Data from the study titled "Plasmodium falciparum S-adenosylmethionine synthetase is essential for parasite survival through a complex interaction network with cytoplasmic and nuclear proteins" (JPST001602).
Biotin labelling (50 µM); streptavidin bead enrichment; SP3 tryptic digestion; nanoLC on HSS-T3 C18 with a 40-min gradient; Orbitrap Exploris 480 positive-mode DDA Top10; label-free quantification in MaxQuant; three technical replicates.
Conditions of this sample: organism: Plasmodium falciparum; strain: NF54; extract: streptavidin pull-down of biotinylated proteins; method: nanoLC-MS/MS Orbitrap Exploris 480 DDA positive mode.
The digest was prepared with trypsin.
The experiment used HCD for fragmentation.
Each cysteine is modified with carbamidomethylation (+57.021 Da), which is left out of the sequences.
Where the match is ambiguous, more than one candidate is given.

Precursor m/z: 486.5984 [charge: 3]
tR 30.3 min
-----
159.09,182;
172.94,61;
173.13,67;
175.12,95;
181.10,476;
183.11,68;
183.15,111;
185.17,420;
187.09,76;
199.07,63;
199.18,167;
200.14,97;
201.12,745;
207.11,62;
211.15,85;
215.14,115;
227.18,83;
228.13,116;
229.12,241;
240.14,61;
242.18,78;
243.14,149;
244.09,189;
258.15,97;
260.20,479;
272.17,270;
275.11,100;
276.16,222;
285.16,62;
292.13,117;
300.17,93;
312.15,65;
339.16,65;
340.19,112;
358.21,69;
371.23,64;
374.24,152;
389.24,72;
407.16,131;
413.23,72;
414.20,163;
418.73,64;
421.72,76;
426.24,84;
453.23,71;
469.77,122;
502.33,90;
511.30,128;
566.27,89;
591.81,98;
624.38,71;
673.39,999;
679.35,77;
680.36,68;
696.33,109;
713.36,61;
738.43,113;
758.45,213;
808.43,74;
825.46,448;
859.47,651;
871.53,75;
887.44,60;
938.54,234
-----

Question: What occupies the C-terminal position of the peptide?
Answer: K = lysine.

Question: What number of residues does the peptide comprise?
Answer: It has 12 residues.

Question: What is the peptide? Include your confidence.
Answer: YQDILSNLHNLK
Est. probability: 99%

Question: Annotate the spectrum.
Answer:
260.20  y2
275.11  b2-NH3
292.13  b2
374.24  y3
407.16  b3
413.23  y7^2+
469.77  y8^2+
511.30  y4
624.38  y5
738.43  y6
808.43  y7-NH3
825.46  y7
938.54  y8